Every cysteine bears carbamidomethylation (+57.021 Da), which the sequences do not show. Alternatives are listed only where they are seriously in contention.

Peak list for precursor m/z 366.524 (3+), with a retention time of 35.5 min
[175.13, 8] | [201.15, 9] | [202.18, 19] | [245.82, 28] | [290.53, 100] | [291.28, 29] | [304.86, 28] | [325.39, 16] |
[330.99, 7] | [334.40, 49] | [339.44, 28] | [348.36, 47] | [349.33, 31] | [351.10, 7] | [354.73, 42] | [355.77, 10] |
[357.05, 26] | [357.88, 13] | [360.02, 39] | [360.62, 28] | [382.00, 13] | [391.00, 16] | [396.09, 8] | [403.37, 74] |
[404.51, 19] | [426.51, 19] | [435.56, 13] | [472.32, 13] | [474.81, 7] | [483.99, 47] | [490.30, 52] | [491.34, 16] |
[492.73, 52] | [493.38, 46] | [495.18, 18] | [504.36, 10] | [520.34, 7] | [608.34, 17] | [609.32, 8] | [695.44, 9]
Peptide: LDHELSLDR, 99%
Modified residues: none
Matched intensity: 46%
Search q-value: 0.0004
Protein: DmX-like protein 2 (Dmxl2, Q8BPN8)
Protein's organism: Mus musculus
Observed mass: 1096.550 Da
Peak identities:
175.13,y1
403.37,y3
202.18,y3(2+)
490.30,y4
245.82,y4(2+)
435.56,y7(2+)
492.73,y8(2+)
495.18,b4
608.34,b5
304.86,b5(2+)
695.44,b6
348.36,b6(2+)
339.44,b6-H2O(2+)
201.15,a2
360.62,p-H2O(3+)
404.51,y3+i
491.34,y4+i
609.32,b5+i

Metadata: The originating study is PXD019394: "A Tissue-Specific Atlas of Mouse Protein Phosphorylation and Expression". The analysed material came from Mus musculus. Sample details: run type: fraction series; material: brain; extract: whole proteome, in-gel tryptic digest; fraction: 1. Proteolysis was carried out with trypsin. MS/MS on LTQ Orbitrap, fragmentation by CID. Fragments were measured at unit resolution, so match them within 0.5 m/z.